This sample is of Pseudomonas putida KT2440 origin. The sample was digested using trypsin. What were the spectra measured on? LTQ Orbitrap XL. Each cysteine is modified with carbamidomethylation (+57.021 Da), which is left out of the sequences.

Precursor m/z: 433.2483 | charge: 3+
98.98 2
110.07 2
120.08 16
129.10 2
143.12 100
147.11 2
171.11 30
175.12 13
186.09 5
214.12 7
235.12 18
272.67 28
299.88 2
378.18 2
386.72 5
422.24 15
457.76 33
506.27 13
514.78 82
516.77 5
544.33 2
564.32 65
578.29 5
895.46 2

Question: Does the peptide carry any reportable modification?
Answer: No, nothing to report.

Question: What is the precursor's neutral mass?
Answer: That works out to 1296.723 Da: (m/z − 1.00728) × 3.

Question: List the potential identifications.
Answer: GLVNAALDAAARR
Conf.: almost certain

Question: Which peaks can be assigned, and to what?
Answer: y1 175.12, y5 544.33, y5(2+) 272.67, y7(2+) 386.72, y8(2+) 422.24, y9(2+) 457.76, y10(2+) 514.78, y11(2+) 564.32, b2 171.11, y10-NH3(2+) 506.27, a2 143.12, internal NA 186.09, internal VN 214.12

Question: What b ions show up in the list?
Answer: b2.

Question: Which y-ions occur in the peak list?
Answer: y1, y5, y7, y8, y9, y10 and y11.

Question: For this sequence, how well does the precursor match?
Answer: From the calculated m/z, 433.2494, an error of -2.4 ppm follows.